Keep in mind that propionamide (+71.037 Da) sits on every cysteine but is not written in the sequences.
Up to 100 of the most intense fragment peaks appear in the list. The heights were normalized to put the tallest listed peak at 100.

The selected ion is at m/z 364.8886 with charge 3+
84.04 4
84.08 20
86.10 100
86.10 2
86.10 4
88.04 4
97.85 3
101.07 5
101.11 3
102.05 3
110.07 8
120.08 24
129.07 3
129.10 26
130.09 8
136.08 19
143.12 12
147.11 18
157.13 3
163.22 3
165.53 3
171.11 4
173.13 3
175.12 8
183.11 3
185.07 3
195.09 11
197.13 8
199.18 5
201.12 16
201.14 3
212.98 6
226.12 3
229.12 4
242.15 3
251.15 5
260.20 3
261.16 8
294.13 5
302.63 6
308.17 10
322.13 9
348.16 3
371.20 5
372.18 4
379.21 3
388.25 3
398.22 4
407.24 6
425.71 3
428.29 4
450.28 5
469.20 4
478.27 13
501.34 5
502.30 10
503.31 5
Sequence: GHIVALLQNK
Confidence: almost certain, 99%
Lower-ranked matches: -
Modified residues: none
Calculated monoisotopic mass: 1091.6451 Da
Precursor error: -1.1 ppm
Share of listed intensity explained: 60%
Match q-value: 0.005
Protein match: Rho guanine nucleotide exchange factor 37 (ARHGEF37, F1MJ96)
Location: 529-538
Taxon: Bos taurus
Order not fixed by the main ion series: G1-H2, L7-Q8
Marked peaks: 84.04: immonium Q-17 | 84.08: immonium K-17 | 86.10: immonium L/I | 101.07: immonium Q | 101.11: immonium K | 110.07: immonium H | 129.10: y1-18 | 130.09: y1-17 | 143.12: int(VA-28) | 147.11: y1 | 171.11: int(VA) | 195.09: b2 | 242.15: int(LQ) | 251.15: int(HI) | 261.16: y2 | 308.17: b3 | 371.20: y3-18 | 372.18: y3-17 | 407.24: b4 | 450.28: a5 | 478.27: b5 | 502.30: y4

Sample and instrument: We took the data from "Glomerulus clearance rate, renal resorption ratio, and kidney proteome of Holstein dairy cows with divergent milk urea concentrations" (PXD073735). Derived from Bos taurus. Recorded for this sample: strain: German Holstein; material: kidney cortex and medulla; medium: total mixed ration, 15% crude protein. Proteins were cut into peptides with trypsin. Instrument: Q Exactive HF.